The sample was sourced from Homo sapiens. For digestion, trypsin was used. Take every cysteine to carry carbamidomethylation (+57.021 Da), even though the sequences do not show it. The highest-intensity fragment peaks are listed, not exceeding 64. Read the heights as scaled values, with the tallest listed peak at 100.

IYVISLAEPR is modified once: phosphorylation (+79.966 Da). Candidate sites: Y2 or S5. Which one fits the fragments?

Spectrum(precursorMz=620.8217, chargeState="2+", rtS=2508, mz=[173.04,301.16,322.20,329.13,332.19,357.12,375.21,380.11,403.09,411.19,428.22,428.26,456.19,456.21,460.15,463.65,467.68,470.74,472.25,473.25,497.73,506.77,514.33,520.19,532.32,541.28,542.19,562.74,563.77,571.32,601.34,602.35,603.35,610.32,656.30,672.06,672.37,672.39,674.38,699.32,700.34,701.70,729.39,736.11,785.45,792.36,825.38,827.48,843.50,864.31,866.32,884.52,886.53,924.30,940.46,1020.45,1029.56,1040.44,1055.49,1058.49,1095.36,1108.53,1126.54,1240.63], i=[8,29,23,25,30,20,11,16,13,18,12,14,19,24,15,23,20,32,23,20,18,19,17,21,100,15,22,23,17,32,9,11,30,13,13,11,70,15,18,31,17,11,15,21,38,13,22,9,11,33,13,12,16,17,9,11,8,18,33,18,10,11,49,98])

Looking at b2 at 357.12, y6 at 672.37 and y7 at 785.45, the match is with Y2, not with S5. Assigned site Y2: IY[Phospho]VISLAEPR.

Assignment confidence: almost certain, 99%
Marked peaks: 329.13 is a2 | 357.12 is b2 | 456.19 is b3 | 472.25 is y4 | 656.30 is b5 | 672.37 is y6 | 785.45 is y7 | 884.52 is y8 | 1240.63 is precursor